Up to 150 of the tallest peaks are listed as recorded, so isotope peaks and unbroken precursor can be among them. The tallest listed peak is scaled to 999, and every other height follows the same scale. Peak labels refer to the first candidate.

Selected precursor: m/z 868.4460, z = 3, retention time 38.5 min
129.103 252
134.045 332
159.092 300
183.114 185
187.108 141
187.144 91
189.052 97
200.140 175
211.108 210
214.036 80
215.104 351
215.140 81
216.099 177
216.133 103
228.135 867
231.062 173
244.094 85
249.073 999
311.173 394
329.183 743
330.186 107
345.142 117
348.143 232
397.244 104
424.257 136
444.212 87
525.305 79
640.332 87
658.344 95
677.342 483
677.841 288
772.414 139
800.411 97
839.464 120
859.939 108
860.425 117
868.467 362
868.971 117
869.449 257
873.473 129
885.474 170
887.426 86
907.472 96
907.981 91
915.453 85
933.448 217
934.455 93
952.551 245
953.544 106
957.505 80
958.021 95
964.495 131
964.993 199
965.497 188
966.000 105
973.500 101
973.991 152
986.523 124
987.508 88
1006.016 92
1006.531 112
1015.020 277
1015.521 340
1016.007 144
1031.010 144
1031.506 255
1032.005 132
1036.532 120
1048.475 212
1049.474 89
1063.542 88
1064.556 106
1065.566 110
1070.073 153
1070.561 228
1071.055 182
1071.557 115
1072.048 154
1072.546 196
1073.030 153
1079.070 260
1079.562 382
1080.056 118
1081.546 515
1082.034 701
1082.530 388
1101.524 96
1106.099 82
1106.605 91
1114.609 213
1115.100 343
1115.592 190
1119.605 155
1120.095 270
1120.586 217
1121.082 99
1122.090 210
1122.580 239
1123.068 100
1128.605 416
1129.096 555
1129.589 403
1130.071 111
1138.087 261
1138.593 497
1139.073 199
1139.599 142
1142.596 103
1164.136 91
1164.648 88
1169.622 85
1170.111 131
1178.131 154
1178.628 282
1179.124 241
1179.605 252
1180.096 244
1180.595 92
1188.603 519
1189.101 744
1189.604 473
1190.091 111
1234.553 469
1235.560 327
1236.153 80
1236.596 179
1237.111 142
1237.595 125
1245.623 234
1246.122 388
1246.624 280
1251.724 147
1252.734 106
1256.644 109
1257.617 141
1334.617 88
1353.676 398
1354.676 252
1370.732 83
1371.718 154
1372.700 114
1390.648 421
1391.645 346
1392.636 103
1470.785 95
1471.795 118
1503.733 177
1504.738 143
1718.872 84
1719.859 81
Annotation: {"134.045": "y1 +D", "249.073": "y2 +D", "348.143": "y3 +V", "933.448": "y8", "1048.475": "y9 +D", "1234.553": "y10 +W", "1390.648": "y12 +GV", "1503.733": "y13 +L", "1718.872": "y15 +SK", "859.939": "y15++", "973.500": "y17++ +QV", "1031.010": "y18++ +D", "1081.546": "y19++ +T", "1138.087": "y20++ +L", "1188.603": "y21++ +T", "1245.623": "y22++ +N", "228.135": "b2 +IN", "329.183": "b3 +T", "658.344": "b6 +LTD", "885.474": "b8 +QV", "1079.070": "b19++", "1128.605": "b20++ +V", "1178.131": "b21++ +V", "231.062": "y2-H2O", "964.495": "y17-H2O++", "964.993": "y17-NH3++", "1073.030": "y19-NH3++", "1179.605": "y21-H2O++", "211.108": "b2-NH3", "311.173": "b3-H2O", "424.257": "b4-H2O", "525.305": "b5-H2O", "640.332": "b6-H2O", "1070.073": "b19-H2O++", "1070.561": "b19-NH3++", "1119.605": "b20-H2O++", "1120.095": "b20-NH3++", "1169.622": "b21-NH3++", "200.140": "a2", "187.108": "VS internal", "187.144": "TL-CO internal", "215.104": "VD internal", "215.140": "TL internal", "216.099": "NT internal", "244.094": "DQ internal", "345.142": "TDQ internal", "444.212": "TDQV internal", "159.092": "imm. W", "330.186": "b3 isotope", "934.455": "y8 isotope", "965.497": "y17-NH3++ isotope", "966.000": "y17-NH3++ 2nd isotope", "1031.506": "y18++ isotope", "1032.005": "y18++ 2nd isotope", "1049.474": "y9 isotope", "1071.055": "b19-NH3++ isotope", "1071.557": "b19-NH3++ 2nd isotope", "1079.562": "b19++ isotope", "1080.056": "b19++ 2nd isotope", "1138.593": "y20++ isotope", "1178.628": "b21++ isotope", "1179.124": "b21++ 2nd isotope", "1189.101": "y21++ isotope", "1189.604": "y21++ 2nd isotope", "1235.560": "y10 isotope", "1246.122": "y22++ isotope", "1246.624": "y22++ 2nd isotope", "1391.645": "y12 isotope", "1504.738": "y13 isotope"}
What it could be:
1) INTLTDQVSKLGVWDRWGSVVDD (prob. 99%)
Modifications: none | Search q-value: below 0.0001 | Protein match: Methyl-viologen-reducing hydrogenase, delta subunit (DEACI_4126, A0A8S0VYR2) | Position in protein: 125-147 | Neutral mass: 2602.316 Da
Another precursor seems to contribute: IKGTNPDLIWLPGYYNDDGLIVK (3+), giving b8 839.464, y8 873.473, b9 952.551, y9 1036.532, b11 1251.724, y12 1353.676

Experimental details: Sample source (organism): Acididesulfobacillus acetoxydans. The sample: strain: DSM 29876; material: cells; medium: anoxic basal medium with glycerol and yeast extract; time: mid-exponential phase; treatment: sulfate as electron acceptor (20 mM sulfate). Protein cleavage by trypsin. How were the spectra acquired? On Orbitrap Exploris 480, using HCD.